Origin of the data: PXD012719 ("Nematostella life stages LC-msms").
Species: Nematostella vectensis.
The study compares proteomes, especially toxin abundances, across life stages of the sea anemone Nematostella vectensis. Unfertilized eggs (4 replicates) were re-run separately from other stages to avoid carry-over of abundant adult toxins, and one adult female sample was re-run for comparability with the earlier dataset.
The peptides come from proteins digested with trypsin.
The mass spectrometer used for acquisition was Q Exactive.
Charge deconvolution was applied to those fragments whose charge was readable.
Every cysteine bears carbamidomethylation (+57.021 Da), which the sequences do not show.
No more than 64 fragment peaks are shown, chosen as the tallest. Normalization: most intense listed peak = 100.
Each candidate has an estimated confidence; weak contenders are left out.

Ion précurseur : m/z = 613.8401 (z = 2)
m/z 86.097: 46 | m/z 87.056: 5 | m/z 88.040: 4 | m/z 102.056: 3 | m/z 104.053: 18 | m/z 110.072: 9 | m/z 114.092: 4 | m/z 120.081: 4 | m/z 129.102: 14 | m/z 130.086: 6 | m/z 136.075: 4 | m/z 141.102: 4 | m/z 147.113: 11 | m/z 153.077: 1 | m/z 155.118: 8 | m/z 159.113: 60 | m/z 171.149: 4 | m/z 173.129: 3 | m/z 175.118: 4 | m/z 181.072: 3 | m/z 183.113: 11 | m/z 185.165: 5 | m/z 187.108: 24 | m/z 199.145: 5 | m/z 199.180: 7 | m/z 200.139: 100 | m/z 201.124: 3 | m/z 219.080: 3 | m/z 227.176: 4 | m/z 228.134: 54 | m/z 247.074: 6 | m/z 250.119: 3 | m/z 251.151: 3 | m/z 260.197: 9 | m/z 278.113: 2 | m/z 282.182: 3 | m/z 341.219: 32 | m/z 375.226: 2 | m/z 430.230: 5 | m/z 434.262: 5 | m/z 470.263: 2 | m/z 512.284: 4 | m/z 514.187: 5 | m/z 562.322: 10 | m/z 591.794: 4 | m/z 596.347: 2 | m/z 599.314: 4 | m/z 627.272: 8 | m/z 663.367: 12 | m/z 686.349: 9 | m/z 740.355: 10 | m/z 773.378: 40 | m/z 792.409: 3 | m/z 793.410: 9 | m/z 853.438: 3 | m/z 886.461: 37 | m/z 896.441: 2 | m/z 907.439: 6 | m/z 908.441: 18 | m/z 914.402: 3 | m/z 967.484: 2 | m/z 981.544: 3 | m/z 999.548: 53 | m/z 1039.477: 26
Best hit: NILLSSSHDLK (very strong, 99%)
Modified residues: none
Chemical formula: C53H91N15O18
Precursor mass error: -0.8 ppm
Cleavages seen: 9 of 10
Peptide ends: one end was not made by the enzyme
Stretches of unproven order: N1-I2
Labelled peaks: 147.113 -> y1 | 260.197 -> y2 | 375.226 -> y3 | 512.284 -> y4 | 599.314 -> y5 | 686.349 -> y6 | 773.378 -> y7 | 886.461 -> y8 | 999.548 -> y9 | 228.134 -> b2 | 341.219 -> b3 | 967.484 -> b9 | 129.102 -> y1-H2O | 130.086 -> y1-NH3 | 981.544 -> y9-H2O | 87.056 -> a1 | 200.139 -> a2 | 173.129 -> internal-LS-CO | 183.113 -> internal-LS-H2O | 199.180 -> internal-IL-CO | 201.124 -> internal-LS | 227.176 -> internal-IL | 86.097 -> imm(L/I) | 88.040 -> imm(D) | 110.072 -> imm(H)